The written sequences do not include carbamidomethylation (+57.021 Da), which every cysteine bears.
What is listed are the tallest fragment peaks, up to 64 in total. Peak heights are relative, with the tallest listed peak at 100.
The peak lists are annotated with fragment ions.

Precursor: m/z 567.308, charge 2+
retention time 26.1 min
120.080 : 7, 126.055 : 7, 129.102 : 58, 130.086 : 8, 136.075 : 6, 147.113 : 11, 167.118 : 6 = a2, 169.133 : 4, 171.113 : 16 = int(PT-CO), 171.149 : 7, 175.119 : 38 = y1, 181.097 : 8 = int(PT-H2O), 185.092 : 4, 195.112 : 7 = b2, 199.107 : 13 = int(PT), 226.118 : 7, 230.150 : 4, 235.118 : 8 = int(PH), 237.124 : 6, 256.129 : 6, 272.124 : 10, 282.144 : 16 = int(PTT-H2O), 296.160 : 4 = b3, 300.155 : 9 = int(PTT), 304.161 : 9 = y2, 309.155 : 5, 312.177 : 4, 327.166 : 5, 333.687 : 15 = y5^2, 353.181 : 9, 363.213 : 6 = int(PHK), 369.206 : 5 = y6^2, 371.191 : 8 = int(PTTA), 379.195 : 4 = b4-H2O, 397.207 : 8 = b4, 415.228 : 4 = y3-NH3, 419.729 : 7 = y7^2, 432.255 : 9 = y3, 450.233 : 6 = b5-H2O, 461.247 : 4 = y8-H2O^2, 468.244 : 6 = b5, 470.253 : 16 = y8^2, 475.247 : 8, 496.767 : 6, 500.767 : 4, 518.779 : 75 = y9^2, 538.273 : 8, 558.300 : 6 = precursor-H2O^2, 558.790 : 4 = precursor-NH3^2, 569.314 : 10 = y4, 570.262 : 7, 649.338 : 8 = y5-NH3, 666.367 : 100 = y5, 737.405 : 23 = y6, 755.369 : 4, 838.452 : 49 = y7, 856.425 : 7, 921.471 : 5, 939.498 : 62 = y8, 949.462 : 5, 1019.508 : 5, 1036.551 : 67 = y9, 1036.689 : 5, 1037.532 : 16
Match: PPTTAPHKER (0.99)
Chemical formula: C49H80N16O15; Calculated monoisotopic mass: 1132.5989 Da; Intensity explained: 72%; Source protein: Alpha-adducin (ADD1, P35611); Residues the ladder does not order: none

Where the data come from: The sample originates from Homo sapiens. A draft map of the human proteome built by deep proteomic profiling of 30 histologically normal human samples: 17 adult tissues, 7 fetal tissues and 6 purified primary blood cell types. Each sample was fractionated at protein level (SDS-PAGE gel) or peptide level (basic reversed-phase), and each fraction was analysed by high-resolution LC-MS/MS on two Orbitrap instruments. The sample: clinical group: histologically normal; time: fetal; material: liver; extract: basic reversed-phase peptide fractionation; method: basic reversed-phase fractionation, LTQ Orbitrap Elite; fraction: 33. Which fragmentation method? HCD.